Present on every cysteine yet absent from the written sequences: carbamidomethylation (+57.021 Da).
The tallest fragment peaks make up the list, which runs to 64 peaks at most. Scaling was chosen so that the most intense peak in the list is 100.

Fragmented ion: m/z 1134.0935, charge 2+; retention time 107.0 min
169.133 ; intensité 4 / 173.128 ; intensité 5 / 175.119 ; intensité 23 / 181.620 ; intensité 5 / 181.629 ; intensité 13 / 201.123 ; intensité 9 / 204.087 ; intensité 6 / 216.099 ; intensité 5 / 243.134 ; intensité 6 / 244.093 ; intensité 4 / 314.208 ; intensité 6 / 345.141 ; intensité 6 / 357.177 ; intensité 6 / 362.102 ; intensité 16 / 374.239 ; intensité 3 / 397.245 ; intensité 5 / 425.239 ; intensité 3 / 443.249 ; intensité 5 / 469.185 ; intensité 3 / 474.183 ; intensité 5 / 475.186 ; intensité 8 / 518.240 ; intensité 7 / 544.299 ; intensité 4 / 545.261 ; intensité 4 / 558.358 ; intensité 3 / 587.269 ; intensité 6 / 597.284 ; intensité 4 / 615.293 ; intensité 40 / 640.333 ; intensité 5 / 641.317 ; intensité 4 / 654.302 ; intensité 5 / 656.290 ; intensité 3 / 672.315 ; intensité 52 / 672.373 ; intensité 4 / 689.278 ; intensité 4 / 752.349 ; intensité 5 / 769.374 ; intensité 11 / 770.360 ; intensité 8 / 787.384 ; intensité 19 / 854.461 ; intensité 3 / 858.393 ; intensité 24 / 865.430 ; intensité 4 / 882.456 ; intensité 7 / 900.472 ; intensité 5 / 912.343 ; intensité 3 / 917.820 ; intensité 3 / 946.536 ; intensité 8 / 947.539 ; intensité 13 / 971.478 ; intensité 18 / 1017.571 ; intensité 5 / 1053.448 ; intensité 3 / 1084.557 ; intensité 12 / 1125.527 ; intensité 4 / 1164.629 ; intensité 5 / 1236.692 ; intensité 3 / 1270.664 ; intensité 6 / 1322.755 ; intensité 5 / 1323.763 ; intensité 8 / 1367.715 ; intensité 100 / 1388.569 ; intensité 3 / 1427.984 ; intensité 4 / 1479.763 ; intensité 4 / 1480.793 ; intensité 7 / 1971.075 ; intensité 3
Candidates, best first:
* SLLETNEIPSVILWGPPGCGK 99%
Elemental formula: C102H163N25O31S
Mass error: +2.5 ppm
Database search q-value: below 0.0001
Neutral mass: 2266.172 Da
Residues the ladder does not order: S1-L2, N6-E7, V11-I12, P17-K21
Fragment matches: 518.240 [y5]; 615.293 [y6]; 672.315 [y7]; 858.393 [y8]; 971.478 [y9]; 1270.664 [y12]; 1367.715 [y13]; 1480.793 [y14]; 201.123 [b2]; 314.208 [b3]; 443.249 [b4]; 544.299 [b5]; 787.384 [b7]; 900.472 [b8]; 1084.557 [b10]; 425.239 [b4-H2O]; 640.333 [b6-H2O]; 641.317 [b6-NH3]; 769.374 [b7-H2O]; 770.360 [b7-NH3]; 882.456 [b8-H2O]; 173.128 [a2]; 216.099 [TN internal]; 243.134 [LE internal]; 244.093 [NE internal]; 345.141 [ETN internal]; 357.177 [NEI internal]; 397.245 [IPSV internal]; 469.185 [PPGCG internal]; 474.183 [ETNE internal]

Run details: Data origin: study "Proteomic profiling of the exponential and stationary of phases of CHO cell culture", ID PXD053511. In terms of species, the sample is from Cricetulus griseus. Protease used: trypsin. For these measurements the instrument was Orbitrap Eclipse and fragmentation was done by HCD.